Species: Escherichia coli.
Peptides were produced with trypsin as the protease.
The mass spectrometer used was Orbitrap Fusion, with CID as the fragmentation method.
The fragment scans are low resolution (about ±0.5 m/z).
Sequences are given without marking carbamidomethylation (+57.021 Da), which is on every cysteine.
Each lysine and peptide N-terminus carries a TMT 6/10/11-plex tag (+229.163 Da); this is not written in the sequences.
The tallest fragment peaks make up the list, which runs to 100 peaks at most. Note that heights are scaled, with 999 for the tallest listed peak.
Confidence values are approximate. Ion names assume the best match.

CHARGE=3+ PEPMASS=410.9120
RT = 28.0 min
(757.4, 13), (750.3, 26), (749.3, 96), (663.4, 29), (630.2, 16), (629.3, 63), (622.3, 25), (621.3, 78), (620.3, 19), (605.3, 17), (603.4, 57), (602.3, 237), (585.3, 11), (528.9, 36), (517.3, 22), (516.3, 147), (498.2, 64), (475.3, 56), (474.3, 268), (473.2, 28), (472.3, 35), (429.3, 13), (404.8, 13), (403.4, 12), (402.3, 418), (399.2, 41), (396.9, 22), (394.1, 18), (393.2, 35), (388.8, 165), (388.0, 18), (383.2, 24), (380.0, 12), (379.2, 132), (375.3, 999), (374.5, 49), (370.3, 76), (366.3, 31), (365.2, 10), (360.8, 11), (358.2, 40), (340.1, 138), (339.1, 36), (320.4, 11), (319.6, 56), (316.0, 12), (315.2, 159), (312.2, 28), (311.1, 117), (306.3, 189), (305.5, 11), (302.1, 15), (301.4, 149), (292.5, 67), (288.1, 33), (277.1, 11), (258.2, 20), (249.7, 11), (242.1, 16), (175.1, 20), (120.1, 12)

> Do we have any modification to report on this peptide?
No modification to report.

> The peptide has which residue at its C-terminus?
R = arginine.

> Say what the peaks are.
mz,ion
288.1,y2+
474.3,y3+
602.3,y4+
516.3,b4+
629.3,b5+
315.2,b5++
757.4,b6+
379.2,b6++
472.3,b7++
528.9,b8++
340.1,b2-H2O+
498.2,b4-H2O+
306.3,b5-H2O++
370.3,b6-H2O++
475.3,y3+ isotope
517.3,b4+ isotope
603.4,y4+ isotope
630.2,b5+ isotope

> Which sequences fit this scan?
  AGASIQWLR	very strong

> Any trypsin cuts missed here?
Zero missed sites.